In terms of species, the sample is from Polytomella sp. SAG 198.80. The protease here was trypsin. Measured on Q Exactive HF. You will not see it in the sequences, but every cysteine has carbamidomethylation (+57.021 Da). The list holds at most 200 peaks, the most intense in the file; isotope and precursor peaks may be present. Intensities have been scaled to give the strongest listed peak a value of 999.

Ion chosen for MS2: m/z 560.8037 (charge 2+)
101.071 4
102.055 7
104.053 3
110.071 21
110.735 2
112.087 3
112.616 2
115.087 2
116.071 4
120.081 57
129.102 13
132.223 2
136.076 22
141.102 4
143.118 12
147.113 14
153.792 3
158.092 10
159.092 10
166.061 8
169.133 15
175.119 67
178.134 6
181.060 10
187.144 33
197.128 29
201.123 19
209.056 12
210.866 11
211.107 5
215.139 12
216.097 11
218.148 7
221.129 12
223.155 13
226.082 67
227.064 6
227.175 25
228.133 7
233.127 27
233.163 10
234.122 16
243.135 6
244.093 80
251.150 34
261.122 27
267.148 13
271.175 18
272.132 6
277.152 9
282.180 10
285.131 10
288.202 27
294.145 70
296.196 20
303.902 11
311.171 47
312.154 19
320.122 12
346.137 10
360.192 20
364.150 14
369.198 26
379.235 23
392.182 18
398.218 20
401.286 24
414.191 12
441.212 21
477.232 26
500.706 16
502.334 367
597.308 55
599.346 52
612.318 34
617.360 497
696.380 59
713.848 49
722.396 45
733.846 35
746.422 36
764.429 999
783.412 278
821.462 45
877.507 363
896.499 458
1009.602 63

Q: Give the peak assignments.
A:
764.429: y6
617.360: y5
502.334: y4
877.507: y7
244.093: b2
226.082: b2-H2O
175.119: y1
120.081: immonium F
599.346: y5-H2O
746.422: y6-H2O
187.144: int. TL-CO
197.128: int. TL-H2O
288.202: y2
477.232: int. IFDT
227.175: int. LL
401.286: y3
271.175: y2-NH3
364.150: int. FDT
215.139: int. TL
216.097: a2
158.092: y1-NH3
346.137: int. FDT-H2O
228.133: int. NI
102.055: a1
227.064: b2-NH3
112.087: immonium R-NH3

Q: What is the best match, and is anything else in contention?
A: ENIFDTLLR
Match probability: 0.99

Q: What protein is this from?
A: Importin N-terminal domain-containing protein (PPAR00522_LOCUS12286, A0A7S0V0E3, Polytomella parva), residues 95 to 103.

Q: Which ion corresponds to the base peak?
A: What appears at m/z 764.429 is y6, namely the last 6 residues (FDTLLR), charge 1+.

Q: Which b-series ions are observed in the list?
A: b2.

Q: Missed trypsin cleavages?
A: No, none.